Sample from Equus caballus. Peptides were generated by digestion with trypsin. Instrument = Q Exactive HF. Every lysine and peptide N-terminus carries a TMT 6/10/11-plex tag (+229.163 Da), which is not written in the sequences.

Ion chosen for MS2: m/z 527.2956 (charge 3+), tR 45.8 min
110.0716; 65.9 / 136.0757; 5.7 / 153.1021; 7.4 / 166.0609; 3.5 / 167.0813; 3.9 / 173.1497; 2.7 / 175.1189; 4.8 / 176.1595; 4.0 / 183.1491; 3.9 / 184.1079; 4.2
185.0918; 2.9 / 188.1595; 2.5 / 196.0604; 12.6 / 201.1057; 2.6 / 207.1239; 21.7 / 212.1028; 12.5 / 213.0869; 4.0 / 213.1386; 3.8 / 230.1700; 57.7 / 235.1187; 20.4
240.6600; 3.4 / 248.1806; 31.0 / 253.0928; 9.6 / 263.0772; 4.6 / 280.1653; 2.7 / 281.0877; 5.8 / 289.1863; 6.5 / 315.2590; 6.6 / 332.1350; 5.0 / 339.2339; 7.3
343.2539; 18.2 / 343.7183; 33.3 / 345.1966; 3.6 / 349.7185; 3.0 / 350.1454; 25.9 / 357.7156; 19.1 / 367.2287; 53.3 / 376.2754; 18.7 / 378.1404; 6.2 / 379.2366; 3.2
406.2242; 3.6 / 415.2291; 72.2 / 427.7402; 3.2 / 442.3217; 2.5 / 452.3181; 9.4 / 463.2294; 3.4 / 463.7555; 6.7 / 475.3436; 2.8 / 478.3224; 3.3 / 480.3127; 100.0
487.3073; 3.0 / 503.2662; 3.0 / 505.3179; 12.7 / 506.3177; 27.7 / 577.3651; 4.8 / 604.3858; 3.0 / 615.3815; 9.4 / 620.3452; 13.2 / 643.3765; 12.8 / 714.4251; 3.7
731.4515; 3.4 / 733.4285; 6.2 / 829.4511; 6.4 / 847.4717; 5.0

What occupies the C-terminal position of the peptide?
K, that is, lysine.

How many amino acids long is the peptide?
The peptide is 9 residues long.

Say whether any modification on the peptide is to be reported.
No.

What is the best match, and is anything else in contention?
* HLPHDPMFK | 99%

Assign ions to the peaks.
ion	m/z
y1	376.28
b1	367.23
b2	480.31
b2++	240.66
b3	577.37
b3++	289.19
b4	714.43
b4++	357.72
b5	829.45
b5++	415.23
b6++	463.76
y2-NH3	506.32
y4-H2O	733.43
b5-H2O++	406.22
a1	339.23
a2	452.32
DP-CO internal	185.09
PH-CO internal	207.12
DP internal	213.09
PH internal	235.12
HD internal	253.09
PHD internal	350.15
LPHD internal	463.23
imm(H)	110.07
tag ion	230.17

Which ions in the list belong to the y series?
y1.

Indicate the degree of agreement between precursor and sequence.
Calculated m/z: 527.2988; error: -6.1 ppm.

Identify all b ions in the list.
b1, b2, b3, b4, b5 and b6.